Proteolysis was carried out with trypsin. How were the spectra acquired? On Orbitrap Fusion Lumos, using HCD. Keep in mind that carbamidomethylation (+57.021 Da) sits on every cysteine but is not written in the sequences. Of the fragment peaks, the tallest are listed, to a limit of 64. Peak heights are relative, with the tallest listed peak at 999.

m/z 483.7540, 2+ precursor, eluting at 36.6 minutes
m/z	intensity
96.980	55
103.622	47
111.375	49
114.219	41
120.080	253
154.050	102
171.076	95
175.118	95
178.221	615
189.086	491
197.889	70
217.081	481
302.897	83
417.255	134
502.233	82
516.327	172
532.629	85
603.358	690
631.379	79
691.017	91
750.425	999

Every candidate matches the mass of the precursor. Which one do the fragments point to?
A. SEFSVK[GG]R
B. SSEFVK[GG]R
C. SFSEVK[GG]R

It is A, SEFSVK[GG]R.

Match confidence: 0.99
Annotation: 120.080 [F immonium], 175.118 [y1], 189.086 [a2], 217.081 [b2], 417.255 [y2], 516.327 [y3], 603.358 [y4], 750.425 [y5]